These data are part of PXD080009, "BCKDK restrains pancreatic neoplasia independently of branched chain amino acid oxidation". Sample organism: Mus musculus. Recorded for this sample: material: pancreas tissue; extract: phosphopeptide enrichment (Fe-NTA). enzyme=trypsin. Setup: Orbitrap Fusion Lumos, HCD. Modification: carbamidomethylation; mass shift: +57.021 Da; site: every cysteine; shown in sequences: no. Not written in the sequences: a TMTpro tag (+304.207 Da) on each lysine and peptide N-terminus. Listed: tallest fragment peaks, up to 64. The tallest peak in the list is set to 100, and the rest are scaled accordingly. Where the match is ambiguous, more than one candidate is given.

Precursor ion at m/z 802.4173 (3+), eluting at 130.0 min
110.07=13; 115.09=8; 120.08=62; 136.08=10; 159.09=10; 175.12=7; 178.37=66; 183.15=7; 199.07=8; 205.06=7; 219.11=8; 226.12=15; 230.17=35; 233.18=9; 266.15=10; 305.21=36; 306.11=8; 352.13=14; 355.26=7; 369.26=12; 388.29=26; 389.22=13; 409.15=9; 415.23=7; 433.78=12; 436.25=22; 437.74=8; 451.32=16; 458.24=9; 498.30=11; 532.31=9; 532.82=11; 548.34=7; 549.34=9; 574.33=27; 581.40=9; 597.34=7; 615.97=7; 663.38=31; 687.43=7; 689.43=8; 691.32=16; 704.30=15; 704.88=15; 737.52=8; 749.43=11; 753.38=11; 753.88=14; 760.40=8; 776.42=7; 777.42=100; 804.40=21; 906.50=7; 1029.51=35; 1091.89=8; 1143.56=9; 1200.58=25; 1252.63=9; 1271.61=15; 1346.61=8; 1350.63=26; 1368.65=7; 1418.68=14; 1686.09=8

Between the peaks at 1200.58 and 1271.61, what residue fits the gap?
gap=71.03; residue=alanine (A); residue mass=71.04

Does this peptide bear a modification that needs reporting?
None to report.

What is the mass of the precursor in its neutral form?
M = (m/z − 1.00728) × 3 = 2404.230 Da.

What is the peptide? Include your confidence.
MLNNPLFAGNPQLQEQMR (confident)

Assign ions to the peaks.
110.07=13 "n/a"; 115.09=8 "n/a"; 120.08=62 "imm(F)"; 136.08=10 "n/a"; 159.09=10 "n/a"; 175.12=7 "y_1"; 178.37=66 "n/a"; 183.15=7 "n/a"; 199.07=8 "n/a"; 205.06=7 "n/a"; 219.11=8 "n/a"; 226.12=15 "n/a"; 230.17=35 "n/a"; 233.18=9 "n/a"; 266.15=10 "n/a"; 305.21=36 "whole tag"; 306.11=8 "n/a"; 352.13=14 "n/a"; 355.26=7 "n/a"; 369.26=12 "n/a"; 388.29=26 "n/a"; 389.22=13 "internal LFAG"; 409.15=9 "n/a"; 415.23=7 "n/a"; 433.78=12 "n/a"; 436.25=22 "b_1"; 437.74=8 "n/a"; 451.32=16 "n/a"; 458.24=9 "n/a"; 498.30=11 "n/a"; 532.31=9 "n/a"; 532.82=11 "n/a"; 548.34=7 "n/a"; 549.34=9 "b_2"; 574.33=27 "n/a"; 581.40=9 "n/a"; 597.34=7 "n/a"; 615.97=7 "n/a"; 663.38=31 "b_3"; 687.43=7 "n/a"; 689.43=8 "n/a"; 691.32=16 "y_5"; 704.30=15 "n/a"; 704.88=15 "n/a"; 737.52=8 "n/a"; 749.43=11 "a_4"; 753.38=11 "n/a"; 753.88=14 "n/a"; 760.40=8 "b_4-17"; 776.42=7 "n/a"; 777.42=100 "b_4"; 804.40=21 "y_6"; 906.50=7 "n/a"; 1029.51=35 "y_8"; 1091.89=8 "n/a"; 1143.56=9 "y_9"; 1200.58=25 "y_10"; 1252.63=9 "n/a"; 1271.61=15 "y_11"; 1346.61=8 "n/a"; 1350.63=26 "n/a"; 1368.65=7 "n/a"; 1418.68=14 "y_12"; 1686.09=8 "n/a"

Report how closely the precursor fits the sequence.
The mass error is -0.6 ppm, as the calculated m/z is 802.4178.

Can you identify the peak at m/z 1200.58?
m/z 1200.58 is identified as y_10, representing the last 10 residues (GNPQLQEQMR), charge 1+.